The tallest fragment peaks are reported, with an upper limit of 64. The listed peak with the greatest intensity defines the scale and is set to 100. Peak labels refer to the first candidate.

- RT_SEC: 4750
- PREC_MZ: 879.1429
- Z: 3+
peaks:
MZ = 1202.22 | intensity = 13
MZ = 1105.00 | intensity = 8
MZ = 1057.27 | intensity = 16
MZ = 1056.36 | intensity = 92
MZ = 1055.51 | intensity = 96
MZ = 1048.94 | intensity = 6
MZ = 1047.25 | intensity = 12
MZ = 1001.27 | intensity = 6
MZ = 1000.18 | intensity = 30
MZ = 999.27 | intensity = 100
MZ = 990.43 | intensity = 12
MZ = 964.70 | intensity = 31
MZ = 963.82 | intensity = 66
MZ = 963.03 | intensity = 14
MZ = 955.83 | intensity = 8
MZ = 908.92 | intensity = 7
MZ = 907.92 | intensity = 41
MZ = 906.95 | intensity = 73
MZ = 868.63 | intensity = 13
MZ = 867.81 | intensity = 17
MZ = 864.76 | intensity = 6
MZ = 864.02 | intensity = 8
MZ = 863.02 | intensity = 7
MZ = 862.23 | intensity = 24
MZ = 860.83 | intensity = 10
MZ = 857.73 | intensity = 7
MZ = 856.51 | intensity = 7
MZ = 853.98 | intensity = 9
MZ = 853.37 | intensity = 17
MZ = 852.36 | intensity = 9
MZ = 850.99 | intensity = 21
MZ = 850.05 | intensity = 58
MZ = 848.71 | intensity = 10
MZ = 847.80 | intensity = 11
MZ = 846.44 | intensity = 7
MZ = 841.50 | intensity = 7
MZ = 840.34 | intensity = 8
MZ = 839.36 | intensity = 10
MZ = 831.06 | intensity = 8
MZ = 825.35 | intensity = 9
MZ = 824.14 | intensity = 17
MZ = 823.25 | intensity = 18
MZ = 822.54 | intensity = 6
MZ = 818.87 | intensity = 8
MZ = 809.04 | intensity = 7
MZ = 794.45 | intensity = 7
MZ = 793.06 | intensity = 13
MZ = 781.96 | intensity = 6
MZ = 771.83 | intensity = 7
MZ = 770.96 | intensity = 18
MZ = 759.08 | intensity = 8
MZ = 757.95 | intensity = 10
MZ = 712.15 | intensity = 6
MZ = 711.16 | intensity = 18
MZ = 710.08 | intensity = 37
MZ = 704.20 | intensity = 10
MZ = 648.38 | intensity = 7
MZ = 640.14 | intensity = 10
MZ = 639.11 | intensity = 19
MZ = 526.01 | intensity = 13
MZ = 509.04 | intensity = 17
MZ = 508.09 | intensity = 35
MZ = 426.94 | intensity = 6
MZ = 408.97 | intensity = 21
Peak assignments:
- 408.97: b4-H2O
- 426.94: b4
- 508.09: b5-H2O
- 526.01: b5
- 648.38: y13^2+
- 710.08: b7
- 711.16: b7 M+1
- 793.06: y7 or y16^2+
- 823.25: b8
- 906.95: y18^2+
- 963.82: y19^2+
- 990.43: b20^2+
- 999.27: y20^2+
- 1055.51: y21^2+
- 1105.00: y22^2+
Top hit: (pyro)-QTITVLALNNAAM(ox)GSLTSGHPLSVIK
Probability: 90%
Lower-ranked matches: none close
Modified residues: cyclisation to pyroglutamate on the N-terminus and oxidation on M13; Formula: C115H195N31O37S; Cleavages seen: 7 of 25; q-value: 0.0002; Neutral mass: 2634.407 Da; Order not shown by the fragments: Q1-T4, N9-M13, G14-H20, P21-K26

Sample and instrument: The proteins had been digested by trypsin. The peptide ions were fragmented by CID. Low-resolution MS/MS; allow 0.5 m/z on fragment masses.